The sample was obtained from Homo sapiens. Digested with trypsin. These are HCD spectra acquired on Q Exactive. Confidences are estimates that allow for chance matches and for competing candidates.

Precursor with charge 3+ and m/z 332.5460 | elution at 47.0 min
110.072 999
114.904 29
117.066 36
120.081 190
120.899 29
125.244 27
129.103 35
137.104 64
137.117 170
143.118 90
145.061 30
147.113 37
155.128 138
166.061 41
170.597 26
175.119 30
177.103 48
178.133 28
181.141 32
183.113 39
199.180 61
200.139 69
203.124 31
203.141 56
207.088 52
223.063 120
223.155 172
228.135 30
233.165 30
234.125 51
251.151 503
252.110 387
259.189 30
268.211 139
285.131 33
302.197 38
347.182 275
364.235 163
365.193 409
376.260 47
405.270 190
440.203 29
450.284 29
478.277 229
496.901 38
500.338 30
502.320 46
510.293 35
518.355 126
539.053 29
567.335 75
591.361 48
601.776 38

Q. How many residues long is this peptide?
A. 8 residues long.

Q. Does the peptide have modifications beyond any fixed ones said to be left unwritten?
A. Yes. To report: a heavy SILAC label on K8.

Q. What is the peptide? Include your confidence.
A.
1) HNLLLHLK(+8.01), confident, 99%

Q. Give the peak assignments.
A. imm H at 110.072; y1-H2O at 137.117; y1 at 155.128; internal NL-CO at 200.139; y3++ at 203.141; internal LH-CO at 223.155; internal NL at 228.135; internal LH at 251.151; b2 at 252.110; y2 at 268.211; b3-H2O at 347.182; internal LLH at 364.235; b3 at 365.193; y3 at 405.270; a4 at 450.284; b4 at 478.277; y4 at 518.355; b5 at 591.361

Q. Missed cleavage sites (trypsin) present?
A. The peptide contains none.

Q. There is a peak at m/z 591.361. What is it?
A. At m/z 591.361: b5, corresponding to the first 5 residues (HNLLL), charge 1+.

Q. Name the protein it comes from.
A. Endoribonuclease LACTB2 (LACTB2, Q53H82), residues 259 to 266.

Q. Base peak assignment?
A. m/z 110.072 is imm H: the immonium ion of histidine.